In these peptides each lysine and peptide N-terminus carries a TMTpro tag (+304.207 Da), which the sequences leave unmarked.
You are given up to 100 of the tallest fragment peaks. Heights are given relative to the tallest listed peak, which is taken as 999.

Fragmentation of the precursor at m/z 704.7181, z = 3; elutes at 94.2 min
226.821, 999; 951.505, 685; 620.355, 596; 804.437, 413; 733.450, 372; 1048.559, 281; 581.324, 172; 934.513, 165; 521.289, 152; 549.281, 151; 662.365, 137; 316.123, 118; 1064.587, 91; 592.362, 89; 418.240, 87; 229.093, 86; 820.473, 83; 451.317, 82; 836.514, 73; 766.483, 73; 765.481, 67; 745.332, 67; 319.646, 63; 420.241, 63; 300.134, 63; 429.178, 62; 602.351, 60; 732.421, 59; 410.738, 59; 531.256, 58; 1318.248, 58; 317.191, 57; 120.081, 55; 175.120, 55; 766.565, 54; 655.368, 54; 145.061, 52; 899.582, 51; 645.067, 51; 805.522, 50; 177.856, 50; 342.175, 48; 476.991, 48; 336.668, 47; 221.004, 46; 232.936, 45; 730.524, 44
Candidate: DTVLSGGNIFAALMTAAR
P(correct): 0.99
Mods: only the fixed ones
Calculated mass: 2111.1370 Da
Mass error: -2.1 ppm
Species: Bdellovibrio bacteriovorus
Observed mass: 2111.132 Da
Order taken from the database: L4-S5
Annotated peaks:
imm. F 120.081
int(SG) 145.061
y1 175.120
int(GGN) 229.093
int(SGGN) 316.123
y3 317.191
int(GGNI) 342.175
y4 418.240
b1 420.241
b2 521.289
y5 549.281
a3 592.362
b3-H2O 602.351
b3 620.355
y6 662.365
y8 804.437
b5 820.473
b7 934.513
y9 951.505
b8 1048.559
y10 1064.587

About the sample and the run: organism=Bdellovibrio bacteriovorus HD100. Sample conditions: strain: HD100 and K-12 MG1655; material: cell pellet; genotype: wild type; medium: Ca/HEPES buffer. Proteins were subjected to digestion with trypsin. MS/MS acquired on Orbitrap Fusion Lumos.